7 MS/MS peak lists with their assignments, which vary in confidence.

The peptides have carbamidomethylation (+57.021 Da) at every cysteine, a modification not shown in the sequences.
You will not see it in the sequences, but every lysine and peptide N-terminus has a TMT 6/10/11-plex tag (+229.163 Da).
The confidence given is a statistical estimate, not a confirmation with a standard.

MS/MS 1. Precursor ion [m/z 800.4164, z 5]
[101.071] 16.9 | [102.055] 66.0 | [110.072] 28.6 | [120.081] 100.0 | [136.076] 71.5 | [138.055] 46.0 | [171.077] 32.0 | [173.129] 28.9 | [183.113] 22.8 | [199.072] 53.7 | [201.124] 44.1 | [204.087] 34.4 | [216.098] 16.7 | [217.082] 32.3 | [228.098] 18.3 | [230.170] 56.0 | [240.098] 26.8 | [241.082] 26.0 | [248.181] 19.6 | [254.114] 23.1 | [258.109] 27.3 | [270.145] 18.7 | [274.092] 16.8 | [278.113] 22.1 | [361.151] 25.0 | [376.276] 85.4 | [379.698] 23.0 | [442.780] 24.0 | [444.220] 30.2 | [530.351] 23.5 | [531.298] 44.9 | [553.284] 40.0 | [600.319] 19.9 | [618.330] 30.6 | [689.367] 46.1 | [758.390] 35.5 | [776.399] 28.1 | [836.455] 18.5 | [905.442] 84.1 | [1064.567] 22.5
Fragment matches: nothing assigned
Peptide: unidentified

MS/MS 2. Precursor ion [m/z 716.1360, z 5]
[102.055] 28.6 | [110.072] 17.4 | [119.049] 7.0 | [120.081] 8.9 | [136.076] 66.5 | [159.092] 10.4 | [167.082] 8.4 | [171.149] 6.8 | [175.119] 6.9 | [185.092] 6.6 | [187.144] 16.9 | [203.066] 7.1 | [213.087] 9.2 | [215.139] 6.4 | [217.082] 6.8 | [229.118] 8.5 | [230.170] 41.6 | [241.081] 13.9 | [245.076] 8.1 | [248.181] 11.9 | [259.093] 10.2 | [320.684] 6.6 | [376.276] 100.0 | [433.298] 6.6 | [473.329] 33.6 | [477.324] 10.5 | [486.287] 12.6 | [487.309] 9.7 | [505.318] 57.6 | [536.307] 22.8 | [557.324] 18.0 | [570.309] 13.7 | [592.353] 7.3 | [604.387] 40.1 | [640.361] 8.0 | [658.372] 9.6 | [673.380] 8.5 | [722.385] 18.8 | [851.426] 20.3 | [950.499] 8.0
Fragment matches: nothing assigned
Peptide: no peptide assigned

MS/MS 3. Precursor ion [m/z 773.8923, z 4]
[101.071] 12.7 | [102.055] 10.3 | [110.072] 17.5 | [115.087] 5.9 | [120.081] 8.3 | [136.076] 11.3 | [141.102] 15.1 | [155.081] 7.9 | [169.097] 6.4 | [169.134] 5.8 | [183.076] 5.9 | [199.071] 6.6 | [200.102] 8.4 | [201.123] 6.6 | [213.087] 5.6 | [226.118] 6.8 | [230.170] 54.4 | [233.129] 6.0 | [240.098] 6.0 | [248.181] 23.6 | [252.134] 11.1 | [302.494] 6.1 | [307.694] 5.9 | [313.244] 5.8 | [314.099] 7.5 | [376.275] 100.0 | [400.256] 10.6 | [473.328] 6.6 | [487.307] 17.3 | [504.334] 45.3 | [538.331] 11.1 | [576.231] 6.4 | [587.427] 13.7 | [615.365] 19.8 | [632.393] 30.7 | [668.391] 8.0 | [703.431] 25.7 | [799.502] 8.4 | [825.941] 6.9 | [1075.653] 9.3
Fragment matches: nothing assigned
Peptide: none found

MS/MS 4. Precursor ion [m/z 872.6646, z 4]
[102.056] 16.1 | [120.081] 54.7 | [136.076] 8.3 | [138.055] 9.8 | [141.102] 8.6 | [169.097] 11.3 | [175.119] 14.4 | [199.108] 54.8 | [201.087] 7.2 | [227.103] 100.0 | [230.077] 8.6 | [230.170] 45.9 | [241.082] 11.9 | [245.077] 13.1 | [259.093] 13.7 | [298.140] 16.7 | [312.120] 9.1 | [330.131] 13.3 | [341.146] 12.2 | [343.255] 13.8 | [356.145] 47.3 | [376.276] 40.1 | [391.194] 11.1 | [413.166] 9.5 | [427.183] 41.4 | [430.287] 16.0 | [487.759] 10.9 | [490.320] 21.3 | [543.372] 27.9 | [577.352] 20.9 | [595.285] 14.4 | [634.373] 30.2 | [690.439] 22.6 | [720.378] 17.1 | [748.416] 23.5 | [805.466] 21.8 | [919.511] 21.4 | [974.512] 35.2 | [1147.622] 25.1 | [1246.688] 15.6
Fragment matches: nothing assigned
Peptide: not identified

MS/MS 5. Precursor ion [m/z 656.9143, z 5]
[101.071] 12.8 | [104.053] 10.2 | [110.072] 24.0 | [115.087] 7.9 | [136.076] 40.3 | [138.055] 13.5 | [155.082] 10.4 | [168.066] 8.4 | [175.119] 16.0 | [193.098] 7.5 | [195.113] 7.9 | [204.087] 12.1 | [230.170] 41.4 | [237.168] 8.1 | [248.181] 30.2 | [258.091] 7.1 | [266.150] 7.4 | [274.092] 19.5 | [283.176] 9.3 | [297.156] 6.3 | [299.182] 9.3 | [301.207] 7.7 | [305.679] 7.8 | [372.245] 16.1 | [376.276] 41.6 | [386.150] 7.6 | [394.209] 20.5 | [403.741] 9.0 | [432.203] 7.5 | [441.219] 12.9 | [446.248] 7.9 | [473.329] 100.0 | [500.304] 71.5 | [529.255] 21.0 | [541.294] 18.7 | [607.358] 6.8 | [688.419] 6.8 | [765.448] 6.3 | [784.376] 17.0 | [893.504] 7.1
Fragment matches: nothing assigned
Peptide: unidentified

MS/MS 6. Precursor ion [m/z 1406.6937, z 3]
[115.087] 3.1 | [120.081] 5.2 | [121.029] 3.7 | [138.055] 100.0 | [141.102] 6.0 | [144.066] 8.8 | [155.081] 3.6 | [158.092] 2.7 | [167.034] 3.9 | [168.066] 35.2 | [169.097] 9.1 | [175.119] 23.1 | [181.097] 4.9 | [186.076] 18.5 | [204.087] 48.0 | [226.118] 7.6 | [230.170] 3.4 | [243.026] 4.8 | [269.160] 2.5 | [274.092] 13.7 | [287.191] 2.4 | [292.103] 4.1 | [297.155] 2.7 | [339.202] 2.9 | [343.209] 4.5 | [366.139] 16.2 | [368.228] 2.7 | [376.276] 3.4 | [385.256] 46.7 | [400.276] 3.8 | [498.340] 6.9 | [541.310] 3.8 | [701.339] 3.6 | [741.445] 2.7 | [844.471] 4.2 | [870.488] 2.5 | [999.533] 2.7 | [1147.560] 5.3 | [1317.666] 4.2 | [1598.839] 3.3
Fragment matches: nothing assigned
Peptide: none found

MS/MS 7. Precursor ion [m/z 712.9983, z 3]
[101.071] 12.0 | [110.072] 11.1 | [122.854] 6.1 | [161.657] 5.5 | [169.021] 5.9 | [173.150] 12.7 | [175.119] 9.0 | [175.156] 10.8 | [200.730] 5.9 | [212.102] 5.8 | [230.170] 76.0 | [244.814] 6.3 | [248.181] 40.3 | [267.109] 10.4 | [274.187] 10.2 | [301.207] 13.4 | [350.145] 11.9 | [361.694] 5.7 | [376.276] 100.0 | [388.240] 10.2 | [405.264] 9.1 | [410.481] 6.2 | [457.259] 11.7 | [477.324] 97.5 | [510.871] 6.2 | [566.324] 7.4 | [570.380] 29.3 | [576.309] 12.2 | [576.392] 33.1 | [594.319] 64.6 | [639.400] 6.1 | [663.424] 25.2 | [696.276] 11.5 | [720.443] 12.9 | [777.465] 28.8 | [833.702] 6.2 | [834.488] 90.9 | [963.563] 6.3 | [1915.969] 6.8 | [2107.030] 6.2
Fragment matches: immonium Q (101.071) | immonium H (110.072) | tag ion (230.170) | b1 (301.207) | y1 (376.276) | b2 (388.240) | b3-H3PO4 (457.259) | y2 (477.324) | y3 (576.392) | b4-H3PO4 (594.319) | y4 (663.424) | y5 (720.443) | y6 (777.465) | y7 (834.488)
Peptide: ASS(ph)HS(ph)SQTQGGGSVTK (prob. 35%); or ASS(ph)HSS(ph)QTQGGGSVTK (prob. 30%); or ASSHS(ph)S(ph)QTQGGGSVTK (prob. 15%); or ASS(ph)HSSQT(ph)QGGGSVTK (prob. 10%)
Same sequence; the site is what is uncertain.
Organism: Homo sapiens

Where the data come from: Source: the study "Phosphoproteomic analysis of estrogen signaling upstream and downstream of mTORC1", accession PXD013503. The biological source of the sample is Homo sapiens. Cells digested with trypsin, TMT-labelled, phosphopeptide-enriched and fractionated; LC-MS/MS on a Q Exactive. Measurements were performed with Q Exactive as the instrument.